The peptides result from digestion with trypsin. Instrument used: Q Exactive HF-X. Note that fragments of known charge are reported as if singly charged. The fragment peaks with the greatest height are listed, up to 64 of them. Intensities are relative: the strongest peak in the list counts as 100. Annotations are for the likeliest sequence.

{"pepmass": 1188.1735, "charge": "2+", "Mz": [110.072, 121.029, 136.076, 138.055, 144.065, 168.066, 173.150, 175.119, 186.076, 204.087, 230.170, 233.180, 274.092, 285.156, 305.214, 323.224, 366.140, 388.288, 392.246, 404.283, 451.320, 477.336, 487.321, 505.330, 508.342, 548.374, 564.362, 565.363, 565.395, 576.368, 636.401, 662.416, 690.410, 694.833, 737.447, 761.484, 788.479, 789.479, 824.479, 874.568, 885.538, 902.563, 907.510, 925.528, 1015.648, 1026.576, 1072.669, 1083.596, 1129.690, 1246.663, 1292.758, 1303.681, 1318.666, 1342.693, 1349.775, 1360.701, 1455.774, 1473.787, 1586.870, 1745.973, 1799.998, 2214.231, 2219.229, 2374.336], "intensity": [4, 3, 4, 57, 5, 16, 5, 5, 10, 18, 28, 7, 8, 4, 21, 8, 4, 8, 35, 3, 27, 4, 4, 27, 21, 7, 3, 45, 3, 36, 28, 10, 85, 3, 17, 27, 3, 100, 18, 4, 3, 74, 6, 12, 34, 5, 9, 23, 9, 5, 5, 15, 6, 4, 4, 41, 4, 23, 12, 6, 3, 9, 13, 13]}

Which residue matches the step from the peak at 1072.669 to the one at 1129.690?
The two peaks differ by 57.021; this matches glycine (G), residue mass 57.021.

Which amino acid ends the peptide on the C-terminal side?
K, that is, lysine.

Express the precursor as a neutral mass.
Neutral mass = 2 × (m/z − 1.00728) = 2374.332 Da.

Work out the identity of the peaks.
136.076 [imm. Y] | 285.156 [internal-ANV] | 305.214 [whole tag] | 392.246 [b1] | 451.320 [y1] | 477.336 [a2] | 487.321 [b2-H2O] | 505.330 [b2] | 508.342 [y2] | 548.374 [a3] | 565.363 [y3] | 576.368 [b3] | 636.401 [y4] | 662.416 [a4] | 690.410 [b4] | 737.447 [y5] | 761.484 [a5] | 789.479 [b5] | 824.479 [y6] | 874.568 [a6] | 885.538 [b6-NH3] | 902.563 [b6] | 907.510 [y7-H2O] | 925.528 [y7] | 1015.648 [b7] | 1026.576 [y8] | 1072.669 [b8] | 1083.596 [y9] | 1129.690 [b9] | 1246.663 [y10] | 1292.758 [b10] | 1303.681 [y11] | 1342.693 [y12-H2O] | 1349.775 [b11] | 1360.701 [y12] | 1455.774 [y13-H2O] | 1473.787 [y13] | 1586.870 [y14] | 1799.998 [y16]

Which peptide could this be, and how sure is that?
[TMTpro]-SLANVILGGYGTTSTAGGK[TMTpro] (0.99)

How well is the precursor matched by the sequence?
We calculate m/z 1188.1749, so the error is -1.2 ppm.

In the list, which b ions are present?
b1, b2, b3, b4, b5, b6, b7, b8, b9, b10 and b11.

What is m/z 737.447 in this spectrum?
At m/z 737.447: y5, corresponding to the last 5 residues (TAGGK), charge 1+.